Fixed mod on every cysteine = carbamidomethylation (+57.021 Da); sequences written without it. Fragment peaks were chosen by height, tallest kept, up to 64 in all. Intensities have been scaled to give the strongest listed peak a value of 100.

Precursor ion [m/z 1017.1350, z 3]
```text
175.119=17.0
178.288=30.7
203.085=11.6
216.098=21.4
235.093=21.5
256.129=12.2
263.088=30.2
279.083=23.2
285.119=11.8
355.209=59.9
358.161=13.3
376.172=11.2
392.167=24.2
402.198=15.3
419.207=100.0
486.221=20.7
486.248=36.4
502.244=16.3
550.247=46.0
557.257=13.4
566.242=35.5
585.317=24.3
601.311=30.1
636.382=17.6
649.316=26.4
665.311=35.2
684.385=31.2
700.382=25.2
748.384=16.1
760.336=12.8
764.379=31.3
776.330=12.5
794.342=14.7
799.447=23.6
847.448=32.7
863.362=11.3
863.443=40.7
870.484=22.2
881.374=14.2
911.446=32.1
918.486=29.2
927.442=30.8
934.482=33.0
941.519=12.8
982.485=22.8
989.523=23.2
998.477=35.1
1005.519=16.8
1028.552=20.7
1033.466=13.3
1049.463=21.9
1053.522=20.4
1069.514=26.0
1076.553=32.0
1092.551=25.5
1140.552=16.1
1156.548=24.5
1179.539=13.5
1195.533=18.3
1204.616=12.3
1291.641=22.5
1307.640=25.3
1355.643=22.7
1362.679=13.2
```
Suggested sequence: M(+15.99)MLTDSVSSVQIEDAASQSAAYVVMPM(+15.99)R, 50%; else MM(+15.99)LTDSVSSVQIEDAASQSAAYVVMPM(+15.99)R, 45%
Too few site-determining ions to place the modification firmly.
Source protein: Beta sliding clamp (dnaN, P0A990)
Protein positions: 338-365
Taxon: Escherichia coli
Precursor neutral mass: 3048.383 Da
Explained peaks (top candidate):
ion	m/z
y1	175.119
b2	279.083
y3-CH4SO	355.209
int IED	358.161
b3	392.167
int SSVQ	402.198
y3	419.207
int QIED	486.221
y4-CH4SO	486.248
y4	550.247
y5-CH4SO	585.317
y5	649.316
y6-CH4SO	684.385
y6	748.384
b7-H2O	776.330
b7	794.342
y7-CH4SO	847.448
b8-H2O	863.362
b8	881.374
y7	911.446
y8-CH4SO	918.486
y8	982.485
y9-CH4SO	989.523
b10-H2O	1049.463
y9	1053.522
y10-CH4SO	1076.553
y10	1140.552
b11	1195.533
y11-CH4SO	1204.616
y12-CH4SO	1291.641
y12	1355.643
y13-CH4SO	1362.679

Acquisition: Organism of origin: Escherichia coli. Anti-FLAG pulldown with TEV elution; sulfo-SDA crosslinking (50-1000 µM) with UV stimulation at 365 nm; LysC/trypsin digestion; Superdex peptide SEC fractionation; nanoLC on 50 cm EASY-Spray C18; Orbitrap Fusion Lumos DDA with HCD; xiSEARCH. Proteins were cut into peptides with trypsin. Instrument | Orbitrap Fusion Lumos.